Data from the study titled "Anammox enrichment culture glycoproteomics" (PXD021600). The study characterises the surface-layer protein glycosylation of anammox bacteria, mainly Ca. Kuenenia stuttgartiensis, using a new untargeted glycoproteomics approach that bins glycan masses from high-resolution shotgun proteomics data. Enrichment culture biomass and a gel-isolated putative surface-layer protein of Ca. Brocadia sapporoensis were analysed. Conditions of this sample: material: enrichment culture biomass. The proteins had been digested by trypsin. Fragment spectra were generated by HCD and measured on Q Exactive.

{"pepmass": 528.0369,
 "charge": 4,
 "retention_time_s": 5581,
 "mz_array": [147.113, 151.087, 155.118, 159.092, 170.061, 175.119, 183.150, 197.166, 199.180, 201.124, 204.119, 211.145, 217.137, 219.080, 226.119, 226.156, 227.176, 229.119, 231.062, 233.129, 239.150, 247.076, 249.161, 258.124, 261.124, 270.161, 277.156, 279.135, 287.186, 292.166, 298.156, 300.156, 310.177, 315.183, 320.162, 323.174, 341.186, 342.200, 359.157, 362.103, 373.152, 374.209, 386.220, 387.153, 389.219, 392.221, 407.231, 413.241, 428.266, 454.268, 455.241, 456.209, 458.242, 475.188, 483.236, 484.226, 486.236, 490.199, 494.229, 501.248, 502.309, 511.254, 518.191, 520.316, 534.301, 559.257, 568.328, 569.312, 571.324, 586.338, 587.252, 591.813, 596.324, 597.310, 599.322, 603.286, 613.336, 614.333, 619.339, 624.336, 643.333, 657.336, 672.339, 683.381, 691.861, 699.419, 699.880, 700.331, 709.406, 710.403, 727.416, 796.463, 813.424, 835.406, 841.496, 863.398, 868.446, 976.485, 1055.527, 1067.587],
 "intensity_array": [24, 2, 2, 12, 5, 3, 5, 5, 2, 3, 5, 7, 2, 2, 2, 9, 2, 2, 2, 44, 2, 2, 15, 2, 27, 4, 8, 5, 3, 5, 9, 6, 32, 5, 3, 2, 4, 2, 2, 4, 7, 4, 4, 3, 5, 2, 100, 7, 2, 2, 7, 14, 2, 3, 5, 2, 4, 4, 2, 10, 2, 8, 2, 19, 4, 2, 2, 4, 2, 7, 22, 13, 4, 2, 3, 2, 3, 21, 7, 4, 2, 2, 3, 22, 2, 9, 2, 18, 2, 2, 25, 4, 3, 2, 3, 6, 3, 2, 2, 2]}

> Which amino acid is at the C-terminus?
Lysine, written K.

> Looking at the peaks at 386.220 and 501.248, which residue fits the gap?
The peaks are 115.028 apart, matching aspartate (D) with residue mass 115.027.

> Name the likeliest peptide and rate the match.
KWADILPKDDMLYLPYK
Estimated probability: 99%

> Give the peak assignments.
147.11,y1
159.09,immonium W
183.15,LP-CO internal
199.18,IL-CO internal
201.12,DI-CO internal
204.12,y3 2+
211.15,LP internal
219.08,DM-CO internal
226.16,PK internal
227.18,IL internal
229.12,DI internal
231.06,DD internal
233.13,PY-CO internal
247.08,DM internal
249.16,LY-CO internal
258.12,WA internal
261.12,PY internal
277.16,LY internal
287.19,a2
292.17,y2-H2O
298.16,b2-NH3
300.16,ADI internal
310.18,y2
315.18,b2
341.19,PKD internal
359.16,KDD internal
362.10,DDM internal
373.15,WAD internal
374.21,YLP internal
386.22,b3
389.22,y3-H2O
407.23,y3
413.24,ADIL internal
454.27,LPKD internal
456.21,PKDD internal
475.19,DDML internal
483.24,b4-H2O
484.23,b4-NH3
486.24,WADI internal
490.20,KDDM internal
501.25,b4
520.32,y4
534.30,b9 2+
586.34,a5
587.25,PKDDM internal
591.81,b10 2+
596.32,b5-H2O
597.31,b5-NH3
614.33,b5
643.33,y10 2+
657.34,b11 2+
683.38,y5
691.86,y11 2+
699.42,a6
709.41,b6-H2O
727.42,b6
796.46,y6
1067.59,b9

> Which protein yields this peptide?
Hypothetical (Triheme) protein (KsCSTR_28140, Q1Q0T9, Kuenenia stuttgartiensis), residues 217 to 233.